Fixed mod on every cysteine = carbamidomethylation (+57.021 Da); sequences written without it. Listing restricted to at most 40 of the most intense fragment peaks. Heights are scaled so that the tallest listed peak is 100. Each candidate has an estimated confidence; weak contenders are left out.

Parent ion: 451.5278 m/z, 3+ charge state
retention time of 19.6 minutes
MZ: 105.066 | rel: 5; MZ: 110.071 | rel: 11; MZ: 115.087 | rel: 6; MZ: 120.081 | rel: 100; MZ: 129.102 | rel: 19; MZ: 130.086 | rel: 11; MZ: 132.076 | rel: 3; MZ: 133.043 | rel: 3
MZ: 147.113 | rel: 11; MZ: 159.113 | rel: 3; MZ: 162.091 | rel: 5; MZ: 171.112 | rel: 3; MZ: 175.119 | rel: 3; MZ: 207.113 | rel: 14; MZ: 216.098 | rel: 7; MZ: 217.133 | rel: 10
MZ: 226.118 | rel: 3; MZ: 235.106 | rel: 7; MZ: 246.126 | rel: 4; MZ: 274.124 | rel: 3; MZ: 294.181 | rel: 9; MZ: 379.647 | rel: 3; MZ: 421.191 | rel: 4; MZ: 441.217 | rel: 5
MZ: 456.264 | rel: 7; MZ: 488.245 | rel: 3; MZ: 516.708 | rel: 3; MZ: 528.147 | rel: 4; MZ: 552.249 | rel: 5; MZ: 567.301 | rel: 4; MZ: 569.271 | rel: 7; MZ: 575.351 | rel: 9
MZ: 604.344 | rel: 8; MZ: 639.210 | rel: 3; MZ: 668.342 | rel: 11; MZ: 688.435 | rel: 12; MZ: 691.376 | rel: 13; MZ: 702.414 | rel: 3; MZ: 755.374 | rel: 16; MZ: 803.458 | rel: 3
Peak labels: 147.113 (y1 +K) | 294.181 (y2 +F) | 567.301 (y4 +CL) | 639.210 (b5) | 129.102 (y1-H2O) | 130.086 (y1-NH3) | 421.191 (internal FCL) | 120.081 (F immonium) | 133.043 (C(cam) immonium)
First choice: NCPDKFCLFK plus an aluminium ion in place of three protons (+23.958 Da), site not determined - 40%
Observed mass: 1351.562 Da

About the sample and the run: Proteins were digested with trypsin. Acquisition instrument: Orbitrap Exploris 480.